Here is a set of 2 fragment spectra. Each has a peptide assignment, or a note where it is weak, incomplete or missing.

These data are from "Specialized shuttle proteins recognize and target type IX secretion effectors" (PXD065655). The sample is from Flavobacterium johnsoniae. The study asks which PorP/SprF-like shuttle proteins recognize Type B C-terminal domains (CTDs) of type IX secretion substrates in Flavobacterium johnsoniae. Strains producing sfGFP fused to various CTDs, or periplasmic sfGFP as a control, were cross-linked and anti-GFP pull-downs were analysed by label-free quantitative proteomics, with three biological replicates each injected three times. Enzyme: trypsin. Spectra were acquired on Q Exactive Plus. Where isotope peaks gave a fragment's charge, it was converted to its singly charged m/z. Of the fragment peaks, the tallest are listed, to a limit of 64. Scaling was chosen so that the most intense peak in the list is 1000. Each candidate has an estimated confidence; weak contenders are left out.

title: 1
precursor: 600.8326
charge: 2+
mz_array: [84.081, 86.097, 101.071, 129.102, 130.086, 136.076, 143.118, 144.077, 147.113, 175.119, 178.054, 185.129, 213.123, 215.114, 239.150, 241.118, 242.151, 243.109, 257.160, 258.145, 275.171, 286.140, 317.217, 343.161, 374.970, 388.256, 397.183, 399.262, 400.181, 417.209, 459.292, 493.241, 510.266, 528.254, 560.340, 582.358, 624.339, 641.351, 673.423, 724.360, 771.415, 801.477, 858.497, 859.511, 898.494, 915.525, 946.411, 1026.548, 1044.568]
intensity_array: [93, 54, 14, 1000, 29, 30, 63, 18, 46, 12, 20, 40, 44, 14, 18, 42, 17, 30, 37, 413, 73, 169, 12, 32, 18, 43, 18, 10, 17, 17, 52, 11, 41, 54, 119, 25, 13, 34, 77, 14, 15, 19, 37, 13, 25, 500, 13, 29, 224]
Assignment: [Carbamidomethyl]-VEGGQITAIQK - medium, 80%
Marked peaks: 84.081 = K-NH3 immonium; 86.097 = L/I immonium; 101.071 = Q immonium; 129.102 = a(1); 130.086 = y(1)-NH3; 147.113 = y(1); 185.129 = internal-AI; 242.151 = internal-QI; 243.109 = internal-GGQ; 257.160 = y(2)-H2O; 258.145 = a(2); 275.171 = y(2); 286.140 = b(2); 343.161 = b(3); 388.256 = y(3); 399.262 = internal-ITAI; 400.181 = b(4); 459.292 = y(4); 560.340 = y(5); 673.423 = y(6); 724.360 = b(7)-H2O; 801.477 = y(7); 858.497 = y(8); 898.494 = y(9)-NH3; 915.525 = y(9); 1026.548 = y(10)-H2O; 1044.568 = y(10)

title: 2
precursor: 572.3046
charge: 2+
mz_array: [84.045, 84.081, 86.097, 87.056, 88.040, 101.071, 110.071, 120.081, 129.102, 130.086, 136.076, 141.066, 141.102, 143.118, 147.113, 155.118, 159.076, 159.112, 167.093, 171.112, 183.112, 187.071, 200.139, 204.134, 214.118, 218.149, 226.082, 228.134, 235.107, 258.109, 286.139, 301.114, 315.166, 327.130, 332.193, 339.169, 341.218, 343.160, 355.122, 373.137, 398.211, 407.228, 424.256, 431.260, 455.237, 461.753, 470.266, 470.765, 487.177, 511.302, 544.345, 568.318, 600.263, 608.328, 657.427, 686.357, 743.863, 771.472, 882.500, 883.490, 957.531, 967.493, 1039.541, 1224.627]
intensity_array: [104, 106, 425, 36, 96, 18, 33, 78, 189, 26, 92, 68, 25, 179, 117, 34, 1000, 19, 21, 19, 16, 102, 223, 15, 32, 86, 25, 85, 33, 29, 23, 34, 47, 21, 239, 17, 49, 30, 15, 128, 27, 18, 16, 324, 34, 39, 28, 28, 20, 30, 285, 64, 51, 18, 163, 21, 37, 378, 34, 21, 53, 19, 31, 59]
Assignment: DAE[Carbamidomethyl]NLIVNAK - medium, 65%; alternatively [Carbamidomethyl]-DAENLIVNAK - very low, 15%; alternatively D[Carbamidomethyl]AENLIVNAK - very low, 10%
Marked peaks (best match): 84.081 = K-NH3 immonium; 86.097 = L/I immonium; 87.056 = N immonium; 88.040 = a(1); 129.102 = y(1)-H2O; 130.086 = y(1)-NH3; 147.113 = y(1); 159.076 = a(2); 187.071 = b(2); 200.139 = y(2)-H2O; 214.118 = internal-VN; 218.149 = y(2); 228.134 = internal-NL; 258.109 = internal-AE[Carbamidomethyl]; 301.114 = internal-E[Carbamidomethyl]N; 315.166 = y(3)-NH3; 332.193 = y(3); 341.218 = internal-NLI; 355.122 = b(3)-H2O; 373.137 = b(3); 431.260 = y(4); 470.266 = y(8)-H2O 2+; 470.765 = y(8)-H2O 2+ isotope; 487.177 = b(4); 544.345 = y(5); 600.263 = b(5); 657.427 = y(6); 771.472 = y(7); 957.531 = y(8)